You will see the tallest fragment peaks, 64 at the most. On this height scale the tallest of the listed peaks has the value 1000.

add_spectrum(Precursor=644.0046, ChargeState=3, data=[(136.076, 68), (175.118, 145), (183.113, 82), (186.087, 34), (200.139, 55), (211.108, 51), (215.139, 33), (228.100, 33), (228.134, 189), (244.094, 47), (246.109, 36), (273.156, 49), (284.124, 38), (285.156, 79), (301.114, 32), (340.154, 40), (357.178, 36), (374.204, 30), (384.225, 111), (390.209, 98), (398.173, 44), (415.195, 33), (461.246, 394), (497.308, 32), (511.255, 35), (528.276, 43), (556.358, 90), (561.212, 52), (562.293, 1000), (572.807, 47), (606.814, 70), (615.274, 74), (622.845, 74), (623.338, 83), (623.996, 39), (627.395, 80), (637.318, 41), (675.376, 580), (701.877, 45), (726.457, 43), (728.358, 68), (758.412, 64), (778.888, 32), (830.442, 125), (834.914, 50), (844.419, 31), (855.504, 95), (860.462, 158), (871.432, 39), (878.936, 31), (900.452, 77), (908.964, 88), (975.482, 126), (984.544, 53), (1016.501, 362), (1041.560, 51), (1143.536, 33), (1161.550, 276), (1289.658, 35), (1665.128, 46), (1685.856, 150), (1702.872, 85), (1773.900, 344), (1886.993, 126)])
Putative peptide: INEK[Carbamyl]IKGEDGQLTANTR [0.90]
Modifications: carbamylation on K4
Molecular formula: C79H136N26O30
Calculated mass: 1928.9916 Da
Intensity explained: 58%
Bond coverage: 13 of 16
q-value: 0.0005
Protein match: DNA-directed RNA polymerase subunit beta' (rpoC, Q9HWC9)
Position in protein: 552-568
Observed mass: 1928.992 Da
Peak assignments:
y5 562.29
y6 675.38
y4 461.25
y11 1161.55
b2 228.13
y8 860.46
y15-NH3 1685.86
y1 175.12
y9 975.48
y3 390.21
y16++ 908.96
y15 1702.87
y16-NH3++ 900.45
a2 200.14
b2-NH3 211.11
int(NE) 244.09
y13++ 701.88
b4 528.28
b3-NH3 340.15
b3 357.18
b4-NH3 511.26
y12 1289.66
int(GQ) 186.09
int(LT) 215.14
int(NEK[Carbamyl]) 415.20
y11-H2O 1143.54
int(DGQ) 301.11

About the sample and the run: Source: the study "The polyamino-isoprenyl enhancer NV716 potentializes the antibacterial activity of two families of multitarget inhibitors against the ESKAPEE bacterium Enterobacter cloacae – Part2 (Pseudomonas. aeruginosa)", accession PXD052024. Sampled organism(s): Pseudomonas aeruginosa BWHPSA046. Recorded for this sample: strain: PAO1; material: total cell lysate; extract: streptavidin enrichment of desthiobiotin-clicked proteins. For digestion, trypsin was used. Spectra were acquired on Q Exactive Plus. The software merged each recognised isotope cluster into one peak at charge 1.